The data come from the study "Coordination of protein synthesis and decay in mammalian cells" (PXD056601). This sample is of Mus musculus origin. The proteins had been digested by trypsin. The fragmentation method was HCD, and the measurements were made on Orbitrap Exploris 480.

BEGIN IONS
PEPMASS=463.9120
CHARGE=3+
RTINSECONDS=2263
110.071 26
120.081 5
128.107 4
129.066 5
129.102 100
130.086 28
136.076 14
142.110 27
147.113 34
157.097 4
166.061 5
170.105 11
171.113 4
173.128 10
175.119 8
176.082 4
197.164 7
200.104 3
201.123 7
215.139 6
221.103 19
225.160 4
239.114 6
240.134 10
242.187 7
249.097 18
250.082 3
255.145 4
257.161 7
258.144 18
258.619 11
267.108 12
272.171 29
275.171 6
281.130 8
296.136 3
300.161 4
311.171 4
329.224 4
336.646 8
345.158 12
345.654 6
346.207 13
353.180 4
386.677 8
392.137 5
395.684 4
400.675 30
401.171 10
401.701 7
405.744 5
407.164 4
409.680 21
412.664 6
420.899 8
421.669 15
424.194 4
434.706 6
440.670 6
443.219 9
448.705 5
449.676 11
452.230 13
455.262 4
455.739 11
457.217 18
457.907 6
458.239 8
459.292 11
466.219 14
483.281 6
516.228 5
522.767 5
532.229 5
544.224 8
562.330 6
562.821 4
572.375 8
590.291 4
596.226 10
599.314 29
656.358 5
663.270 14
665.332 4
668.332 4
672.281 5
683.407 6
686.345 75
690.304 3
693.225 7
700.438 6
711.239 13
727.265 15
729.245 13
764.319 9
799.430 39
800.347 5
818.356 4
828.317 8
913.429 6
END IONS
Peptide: EHGTHQQLLAQK
Confidence in the match: high
Also possible: n/a
Molecular formula: C59H96N20O19
Error: -1.4 ppm
Cleavages seen: 9 of 11
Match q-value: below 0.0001
Precursor neutral mass: 1388.714 Da
Order not fixed by the main ion series: G3-T4, H5-Q6
Peak annotations: 129.102 y1-H2O, 147.113 y1, 400.675 b7-H2O++, 130.086 y1-NH3, 110.071 immonium H, 409.680 b7++, 457.217 b8-H2O++, 258.144 y2-NH3, 249.097 b2-H2O, 466.219 b8++, 346.207 y3, 267.108 b2, 459.292 y4, 401.171 b7-NH3++, 336.646 b6-H2O++, 572.375 y5, 458.239 precursor-NH3+++, 544.224 b5-H2O, 420.899 y11+++, 257.161 y2-H2O, 483.281 y8++, 913.429 b8-H2O, 275.171 y2, 345.654 b6++, 239.114 a2, 683.407 y6-NH3, 700.438 y6, 457.907 precursor-H2O+++, 672.281 b6-H2O, 522.767 b9++, 800.347 b7-H2O, 407.164 b4-H2O, 424.194 int. GTHQ, 818.356 b7, 296.136 a3, 690.304 b6